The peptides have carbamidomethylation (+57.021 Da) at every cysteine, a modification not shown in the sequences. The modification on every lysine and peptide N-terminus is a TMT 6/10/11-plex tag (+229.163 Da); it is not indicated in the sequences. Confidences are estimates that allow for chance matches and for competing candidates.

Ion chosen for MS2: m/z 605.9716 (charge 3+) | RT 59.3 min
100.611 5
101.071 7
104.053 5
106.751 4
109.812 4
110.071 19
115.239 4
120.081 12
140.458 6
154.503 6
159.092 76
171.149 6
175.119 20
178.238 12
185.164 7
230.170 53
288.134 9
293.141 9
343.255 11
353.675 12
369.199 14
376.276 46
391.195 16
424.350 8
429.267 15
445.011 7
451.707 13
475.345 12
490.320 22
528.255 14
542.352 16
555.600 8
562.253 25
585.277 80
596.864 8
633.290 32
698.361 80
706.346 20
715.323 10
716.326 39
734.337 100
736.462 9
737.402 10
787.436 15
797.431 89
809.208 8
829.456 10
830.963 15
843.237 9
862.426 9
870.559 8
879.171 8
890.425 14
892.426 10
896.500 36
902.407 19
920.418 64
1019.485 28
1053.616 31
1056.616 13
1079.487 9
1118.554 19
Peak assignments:
ion	m/z
b5	734.34
y7	797.43
y5	585.28
y6	698.36
W immonium	159.09
b6	920.42
intact tag	230.17
b5-H2O	716.33
y8	896.50
b4	633.29
b7	1019.49
b3	562.25
y1	175.12
a5	706.35
b8	1118.55
b6-H2O	902.41
H immonium	110.07
y3	391.20
y4	528.26
a6	892.43
y5 2+	293.14
internal TW	288.13
Putative peptide: DCGATWVVLGHSER
Est. probability: 99%
Modified residues: only the fixed ones
Formula: C75[13C]4H123N22[15N]O24S
Theoretical neutral mass: 1814.8937 Da
Error: -0.4 ppm
Matched intensity: 66%
Protein: Triosephosphate isomerase (USP5, A0ABI7XRR2)
Location: 927-940
Species: Felis catus

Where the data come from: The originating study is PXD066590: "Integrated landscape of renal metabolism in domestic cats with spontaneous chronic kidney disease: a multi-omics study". The sample derives from Felis catus. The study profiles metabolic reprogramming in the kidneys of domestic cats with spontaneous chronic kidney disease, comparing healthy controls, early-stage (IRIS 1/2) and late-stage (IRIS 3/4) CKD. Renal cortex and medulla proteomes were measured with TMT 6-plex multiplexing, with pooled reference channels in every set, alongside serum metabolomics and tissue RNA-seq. Sample details: material: kidney medulla. The peptides result from digestion with trypsin. Instrument: Orbitrap Fusion Lumos.